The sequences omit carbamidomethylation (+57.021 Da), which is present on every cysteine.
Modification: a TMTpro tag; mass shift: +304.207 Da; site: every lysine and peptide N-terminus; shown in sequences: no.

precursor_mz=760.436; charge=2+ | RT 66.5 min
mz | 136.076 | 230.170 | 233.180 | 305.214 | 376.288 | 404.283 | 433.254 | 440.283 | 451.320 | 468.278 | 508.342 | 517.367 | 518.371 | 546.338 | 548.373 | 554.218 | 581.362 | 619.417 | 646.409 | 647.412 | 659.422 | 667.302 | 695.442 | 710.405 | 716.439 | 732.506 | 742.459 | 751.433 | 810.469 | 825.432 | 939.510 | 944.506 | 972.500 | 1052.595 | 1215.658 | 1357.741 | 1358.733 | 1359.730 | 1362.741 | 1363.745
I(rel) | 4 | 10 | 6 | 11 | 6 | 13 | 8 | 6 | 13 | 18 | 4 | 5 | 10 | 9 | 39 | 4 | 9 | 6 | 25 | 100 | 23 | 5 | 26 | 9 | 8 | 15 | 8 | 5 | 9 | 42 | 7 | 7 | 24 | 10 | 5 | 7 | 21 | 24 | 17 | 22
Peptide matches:
1) YLEDFPK (prob. 0.99)
Elemental formula: C60[13C]14H112N10[15N]4O19
Explained intensity: 40%
Bond coverage: 6 of 6
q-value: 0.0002
Organism: Mus musculus
Residues whose order the peaks leave open: none
Ions assigned: 136.076 [immonium Y], 305.214 [tag ion], 440.283 [a1], 451.320 [y1], 468.278 [b1], 548.373 [y2], 581.362 [b2], 695.442 [y3], 710.405 [b3], 751.433 [precursor-H2O²⁺], 810.469 [y4], 825.432 [b4], 939.510 [y5], 944.506 [a5], 972.500 [b5], 1052.595 [y6]

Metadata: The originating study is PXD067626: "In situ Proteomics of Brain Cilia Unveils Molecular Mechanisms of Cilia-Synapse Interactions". The biological material was derived from Mus musculus. Sample conditions: extract: streptavidin-enriched biotinylated proteins; fraction: fraction 5. Enzymatic digestion was performed using trypsin. The fragments were produced by HCD.